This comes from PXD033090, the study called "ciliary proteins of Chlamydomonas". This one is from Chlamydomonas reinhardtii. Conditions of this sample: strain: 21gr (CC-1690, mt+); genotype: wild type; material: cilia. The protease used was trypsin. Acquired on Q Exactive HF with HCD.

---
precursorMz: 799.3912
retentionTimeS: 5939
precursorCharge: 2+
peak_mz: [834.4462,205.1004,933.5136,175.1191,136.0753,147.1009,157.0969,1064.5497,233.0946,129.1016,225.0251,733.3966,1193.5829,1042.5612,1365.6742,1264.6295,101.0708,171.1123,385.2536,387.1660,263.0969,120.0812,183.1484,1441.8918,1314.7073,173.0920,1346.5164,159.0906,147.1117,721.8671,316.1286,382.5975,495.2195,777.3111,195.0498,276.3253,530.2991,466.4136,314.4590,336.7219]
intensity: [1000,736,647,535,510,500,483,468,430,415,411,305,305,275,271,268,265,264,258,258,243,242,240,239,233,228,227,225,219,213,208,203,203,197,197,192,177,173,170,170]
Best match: TMTAEMVTYNAPLR (99%)
Molecular formula: C68H112N18O22S2
Calculated mass: 1596.7640 Da
Precursor mass error: +2.4 ppm
Backbone bonds with an ion: 9 of 13
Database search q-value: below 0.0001
Measured neutral mass: 1596.768 Da
Ion assignments: y7 (834.4462); a2 (205.1004); y8 (933.5136); y1 (175.1191); imm Y (136.0753); y9 (1064.5497); b2 (233.0946); y6 (733.3966); y10 (1193.5829); y12 (1365.6742); y11 (1264.6295); y3 (385.2536); b4-H2O (387.1660); TA internal (173.0920); b3-H2O (316.1286)